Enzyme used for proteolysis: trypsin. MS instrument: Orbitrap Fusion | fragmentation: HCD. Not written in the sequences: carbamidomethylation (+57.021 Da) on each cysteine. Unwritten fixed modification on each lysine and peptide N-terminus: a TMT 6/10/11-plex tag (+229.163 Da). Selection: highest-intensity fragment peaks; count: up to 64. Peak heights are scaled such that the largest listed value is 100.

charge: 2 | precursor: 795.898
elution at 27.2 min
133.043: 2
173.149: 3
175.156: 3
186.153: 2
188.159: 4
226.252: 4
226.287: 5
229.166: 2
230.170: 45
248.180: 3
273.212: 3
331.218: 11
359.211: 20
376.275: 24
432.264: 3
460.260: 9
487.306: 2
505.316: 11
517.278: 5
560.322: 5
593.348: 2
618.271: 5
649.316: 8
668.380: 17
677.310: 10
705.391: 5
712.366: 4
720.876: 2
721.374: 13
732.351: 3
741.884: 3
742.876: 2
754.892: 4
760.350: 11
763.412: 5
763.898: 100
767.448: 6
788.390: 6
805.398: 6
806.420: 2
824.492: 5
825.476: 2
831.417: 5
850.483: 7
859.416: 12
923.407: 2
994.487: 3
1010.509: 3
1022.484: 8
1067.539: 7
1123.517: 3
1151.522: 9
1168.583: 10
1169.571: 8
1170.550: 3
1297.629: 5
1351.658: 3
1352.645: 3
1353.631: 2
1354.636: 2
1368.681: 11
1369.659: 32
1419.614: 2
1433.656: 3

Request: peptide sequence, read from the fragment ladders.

From precursor m/z 795.898 and charge 2+, the neutral mass comes to 1589.781 Da.

y-ion series, C-terminus onward, starting at 19.018 (water plus a proton):
y1 376.275: +357.257 = K(+229.16)
y2 505.316: +129.041 = E
y3 668.380: +163.064 = Y
y4 767.448: +99.068 = V
Delta mass, final y ion to intact peptide (MH+): 823.34 = an unassigned stretch

b ions in order from the N-terminus, measured from a proton (1.007):
b1 359.211: +358.204 = E with the terminal +229.16
b2 460.260: +101.049 = T
b3 517.278: +57.018 = G
b4 677.310: +160.032 = C(+57.02)
b6 923.407: +246.097 = a mass that would fit M(+15.99) + V
Between the last b ion and the whole peptide (MH+ - H2O): 649.37 = an unassigned stretch

Across the two ladders, b 677.310 to the complement of y 767.448: 147.04 = M(+15.99)

The spectrum matches ETGCM(+15.99)VYEK, whose calculated mass is 1589.784 Da.

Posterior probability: 0.99
Interpreted peaks:
- C(cam) immonium, 133.043
- cleaved tag, 230.170
- a1, 331.218
- b1, 359.211
- y1, 376.275
- a2, 432.264
- b2, 460.260
- y2-H2O, 487.306
- y2, 505.316
- b3, 517.278
- a4, 649.316
- y3, 668.380
- b4, 677.310
- b5-CH4SO, 760.350
- precursor-CH4SO^2+, 763.898
- y4, 767.448
- y5-CH4SO, 850.483
- b6-CH4SO, 859.416
- b6, 923.407
- y6-CH4SO, 1010.509
- b7-CH4SO, 1022.484
- y7-CH4SO, 1067.539
- b8-CH4SO, 1151.522
- y8-CH4SO, 1168.583